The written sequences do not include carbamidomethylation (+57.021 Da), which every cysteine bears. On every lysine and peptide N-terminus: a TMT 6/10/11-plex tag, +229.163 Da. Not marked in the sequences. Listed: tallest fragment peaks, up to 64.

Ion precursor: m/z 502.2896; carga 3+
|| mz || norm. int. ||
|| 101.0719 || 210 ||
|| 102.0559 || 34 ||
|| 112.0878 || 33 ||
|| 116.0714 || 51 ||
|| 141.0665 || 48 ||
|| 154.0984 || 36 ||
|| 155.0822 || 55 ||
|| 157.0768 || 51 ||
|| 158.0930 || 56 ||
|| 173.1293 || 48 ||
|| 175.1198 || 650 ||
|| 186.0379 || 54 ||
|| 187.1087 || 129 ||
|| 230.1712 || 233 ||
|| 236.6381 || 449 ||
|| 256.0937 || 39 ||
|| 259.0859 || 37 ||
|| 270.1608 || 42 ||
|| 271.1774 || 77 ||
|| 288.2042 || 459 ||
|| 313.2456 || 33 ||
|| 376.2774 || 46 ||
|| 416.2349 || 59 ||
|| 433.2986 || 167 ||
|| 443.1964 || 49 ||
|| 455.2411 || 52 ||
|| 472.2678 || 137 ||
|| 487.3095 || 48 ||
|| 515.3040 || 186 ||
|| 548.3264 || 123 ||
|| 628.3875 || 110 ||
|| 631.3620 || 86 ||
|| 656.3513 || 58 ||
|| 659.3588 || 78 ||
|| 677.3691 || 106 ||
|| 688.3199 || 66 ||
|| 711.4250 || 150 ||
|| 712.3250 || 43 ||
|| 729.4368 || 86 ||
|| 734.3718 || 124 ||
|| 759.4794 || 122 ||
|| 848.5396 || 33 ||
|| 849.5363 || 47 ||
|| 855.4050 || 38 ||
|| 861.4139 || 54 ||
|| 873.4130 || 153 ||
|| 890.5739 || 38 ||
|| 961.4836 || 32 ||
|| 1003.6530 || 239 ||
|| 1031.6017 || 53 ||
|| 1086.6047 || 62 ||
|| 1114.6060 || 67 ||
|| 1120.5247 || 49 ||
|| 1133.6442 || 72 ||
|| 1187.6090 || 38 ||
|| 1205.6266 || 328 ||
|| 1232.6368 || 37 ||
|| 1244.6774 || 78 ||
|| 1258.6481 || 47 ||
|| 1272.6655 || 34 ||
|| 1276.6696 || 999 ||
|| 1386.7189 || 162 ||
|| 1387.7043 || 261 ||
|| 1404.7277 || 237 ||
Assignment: EGVITVEDGK
Match confidence: 90%
Mods: only the fixed ones
Formula: C60[13C]8H115N13[15N]2O22
Precursor mass error: -5.3 ppm
Explained intensity: 18%
Cleavages seen: 8 of 9
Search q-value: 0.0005
Protein: Chaperonin GroEL (groEL, Q0KDR7)
Taxon: Cupriavidus necator
Observed mass: 1503.847 Da
Peak labels: y1 (376.2774); y2 (433.2986); y3 (548.3264); y4 (677.3691); b2 (416.2349); b3 (515.3040); b4 (628.3875); b5 (729.4368); y4-H2O (659.3588); b5-H2O (711.4250); a3 (487.3095); imm E (102.0559); intact tag (230.1712)

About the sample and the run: The sample was prepared from Cupriavidus necator H16. Conditions of this sample: strain: H16; material: cells. Protease: trypsin. Instrument for these spectra: Q Exactive. Multiply charged fragments may be listed at their singly charged m/z, since the data were charge-deconvoluted.